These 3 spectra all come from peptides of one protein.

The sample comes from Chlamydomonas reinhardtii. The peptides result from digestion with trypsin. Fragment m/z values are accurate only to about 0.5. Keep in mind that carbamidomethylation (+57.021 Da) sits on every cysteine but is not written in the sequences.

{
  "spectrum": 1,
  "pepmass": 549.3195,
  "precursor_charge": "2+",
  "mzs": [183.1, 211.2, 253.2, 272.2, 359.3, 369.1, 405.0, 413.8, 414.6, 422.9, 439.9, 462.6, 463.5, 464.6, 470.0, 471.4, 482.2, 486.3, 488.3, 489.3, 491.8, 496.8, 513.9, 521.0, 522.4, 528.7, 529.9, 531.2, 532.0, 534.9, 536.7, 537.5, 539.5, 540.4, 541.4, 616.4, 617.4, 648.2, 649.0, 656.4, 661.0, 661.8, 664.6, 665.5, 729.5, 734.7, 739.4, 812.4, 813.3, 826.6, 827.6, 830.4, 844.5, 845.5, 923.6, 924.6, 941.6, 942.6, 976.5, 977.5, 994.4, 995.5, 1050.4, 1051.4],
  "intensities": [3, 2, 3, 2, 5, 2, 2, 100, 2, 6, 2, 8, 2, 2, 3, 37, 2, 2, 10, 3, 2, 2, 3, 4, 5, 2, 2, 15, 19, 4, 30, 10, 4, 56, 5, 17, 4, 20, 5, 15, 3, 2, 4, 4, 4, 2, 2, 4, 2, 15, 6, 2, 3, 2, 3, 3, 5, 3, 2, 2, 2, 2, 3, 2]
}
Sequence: GVDPIKEALR
Reliability: 99%
Peak identities:
359.3 y(3)+ +ALR
488.3 y(4)+ +E
616.4 y(5)+ +K
729.5 y(6)+ +I
826.6 y(7)+ +P
413.8 y(7)++
941.6 y(8)+ +D
471.4 y(8)++
521.0 y(9)++ +V
272.2 b(3)+ +GVD
369.1 b(4)+ +P
482.2 b(5)+ +I
739.4 b(7)+ +KE
924.6 y(8)-NH3+
462.6 b(9)++ or y(8)-H2O++
540.4 prec-H2O++
489.3 y(4)+ M+1
617.4 y(5)+ M+1
827.6 y(7)+ M+1
942.6 y(8)+ M+1

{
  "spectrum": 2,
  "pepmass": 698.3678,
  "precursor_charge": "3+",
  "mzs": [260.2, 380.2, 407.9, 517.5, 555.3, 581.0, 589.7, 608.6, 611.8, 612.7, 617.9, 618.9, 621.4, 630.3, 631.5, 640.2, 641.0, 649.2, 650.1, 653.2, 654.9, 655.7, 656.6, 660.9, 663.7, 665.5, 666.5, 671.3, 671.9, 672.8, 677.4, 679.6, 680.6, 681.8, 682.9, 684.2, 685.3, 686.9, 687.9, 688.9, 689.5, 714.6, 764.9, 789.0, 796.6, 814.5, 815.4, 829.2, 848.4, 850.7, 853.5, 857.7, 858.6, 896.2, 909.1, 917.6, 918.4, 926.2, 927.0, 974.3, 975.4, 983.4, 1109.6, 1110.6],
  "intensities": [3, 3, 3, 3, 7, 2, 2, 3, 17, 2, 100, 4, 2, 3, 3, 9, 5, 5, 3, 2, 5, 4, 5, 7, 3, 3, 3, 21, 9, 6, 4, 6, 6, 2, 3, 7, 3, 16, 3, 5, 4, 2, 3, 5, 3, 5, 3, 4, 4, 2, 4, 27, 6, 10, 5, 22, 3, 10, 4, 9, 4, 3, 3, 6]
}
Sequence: LEHGEVIRDETPAEKELK
Reliability: 99%
Peak identities:
260.2 y(2)+ +LK
517.5 y(4)+ +KE
814.5 y(7)+ +PAE
829.2 y(14)++
857.7 y(15)++ +G
926.2 y(16)++ +H
617.9 y(16)+++
380.2 b(3)+ +LEH
640.2 b(11)++
688.9 b(12)++ +P
789.0 b(14)++ +AE
974.3 b(17)++ +KEL
917.6 b(16)++ or b(8)-NH3+
815.4 y(7)+ M+1

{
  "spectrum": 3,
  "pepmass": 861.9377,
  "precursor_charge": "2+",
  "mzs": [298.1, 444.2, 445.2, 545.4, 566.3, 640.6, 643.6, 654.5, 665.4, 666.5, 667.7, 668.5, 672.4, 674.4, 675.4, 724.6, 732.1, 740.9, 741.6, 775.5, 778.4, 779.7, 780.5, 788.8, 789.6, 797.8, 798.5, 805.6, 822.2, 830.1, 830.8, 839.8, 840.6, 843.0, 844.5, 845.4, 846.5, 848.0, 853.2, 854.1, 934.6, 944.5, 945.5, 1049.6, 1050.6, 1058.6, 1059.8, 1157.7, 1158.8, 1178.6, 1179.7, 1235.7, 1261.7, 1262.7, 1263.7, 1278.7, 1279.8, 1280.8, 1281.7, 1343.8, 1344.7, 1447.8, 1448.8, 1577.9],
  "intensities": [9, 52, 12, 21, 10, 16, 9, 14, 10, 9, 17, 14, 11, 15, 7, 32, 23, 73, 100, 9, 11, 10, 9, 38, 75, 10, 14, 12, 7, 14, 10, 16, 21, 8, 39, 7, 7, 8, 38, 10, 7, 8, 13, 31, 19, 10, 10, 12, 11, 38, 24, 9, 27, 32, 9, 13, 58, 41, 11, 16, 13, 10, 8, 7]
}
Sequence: LEHGEVIRDETPAEK
Reliability: 99%
Peak identities:
444.2 y(4)+
545.4 y(5)+ +T
674.4 y(6)+ +E
789.6 y(7)+ +D
945.5 y(8)+ +R
1058.6 y(9)+ +I
1157.7 y(10)+ +V
1343.8 y(12)+ +GE
672.4 y(12)++
740.9 y(13)++ +H
805.6 y(14)++ +E
566.3 b(5)+
665.4 b(6)+ +V
778.4 b(7)+ +I
934.6 b(8)+ +R
1049.6 b(9)+ +D
1178.6 b(10)+ +E
1279.8 b(11)+ +T
640.6 b(11)++
1447.8 b(13)+ +PA
724.6 b(13)++
1261.7 b(11)-H2O+
853.2 prec-H2O++
445.2 y(4)+ M+1
675.4 y(6)+ M+1
1050.6 b(9)+ M+1
1179.7 b(10)+ M+1
1280.8 b(11)+ M+1
1344.7 y(12)+ M+1
1448.8 b(13)+ M+1

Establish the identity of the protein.
Uncharacterized protein (CHLRE_16g688050v5, A0A2K3CUK8).

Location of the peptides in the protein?
GVDPIKEALR (352-361), LEHGEVIRDETPAEK (362-376), LEHGEVIRDETPAEKELK (362-379).

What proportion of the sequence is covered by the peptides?
6% coverage, from 28 of 503 residues.